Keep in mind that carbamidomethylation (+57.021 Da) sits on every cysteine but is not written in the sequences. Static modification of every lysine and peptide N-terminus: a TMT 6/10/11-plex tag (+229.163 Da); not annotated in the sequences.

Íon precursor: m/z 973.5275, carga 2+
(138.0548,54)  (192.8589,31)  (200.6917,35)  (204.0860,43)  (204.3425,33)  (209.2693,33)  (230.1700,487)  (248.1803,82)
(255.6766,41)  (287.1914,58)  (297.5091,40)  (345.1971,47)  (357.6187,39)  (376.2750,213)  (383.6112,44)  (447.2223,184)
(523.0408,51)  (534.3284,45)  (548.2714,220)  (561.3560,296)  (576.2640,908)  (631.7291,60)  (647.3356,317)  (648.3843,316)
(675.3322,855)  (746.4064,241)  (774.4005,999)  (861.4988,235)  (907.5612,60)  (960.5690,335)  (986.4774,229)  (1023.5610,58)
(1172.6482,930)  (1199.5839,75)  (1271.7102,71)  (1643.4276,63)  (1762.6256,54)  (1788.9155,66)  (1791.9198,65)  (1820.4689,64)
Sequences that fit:
- GCEVVPDVNVSGQK (99%)
Chemical formula: C77[13C]8H142N20[15N]2O27S | Theoretical neutral mass: 1945.0345 Da | Intensity explained: 86% | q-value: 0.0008 | Residues the ladder does not order: P6-D7, G12-Q13
Marked peaks:
* 230.17 = whole tag
* 287.19 = b1
* 376.28 = y1
* 447.22 = b2
* 548.27 = a3
* 561.36 = y3
* 576.26 = b3
* 647.34 = a4
* 648.38 = y4
* 675.33 = b4
* 746.41 = a5
* 774.40 = b5
* 861.50 = y6
* 960.57 = y7
* 986.48 = b7
* 1172.65 = y9
* 1199.58 = b9
* 1271.71 = y10

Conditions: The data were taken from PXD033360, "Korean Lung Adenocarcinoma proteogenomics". Taxon: Homo sapiens. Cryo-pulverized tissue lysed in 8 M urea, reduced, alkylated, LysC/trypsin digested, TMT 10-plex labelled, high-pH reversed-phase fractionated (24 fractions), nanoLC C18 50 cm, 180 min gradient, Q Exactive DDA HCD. The sample: material: lung tissue; clinical group: never-smoker lung adenocarcinoma without EGFR or ALK alteration; extract: tryptic peptides, high-pH reversed-phase fraction, global proteome; fraction: 7. The protein sample was treated with trypsin for digestion. Which instrument and fragmentation? Q Exactive and HCD.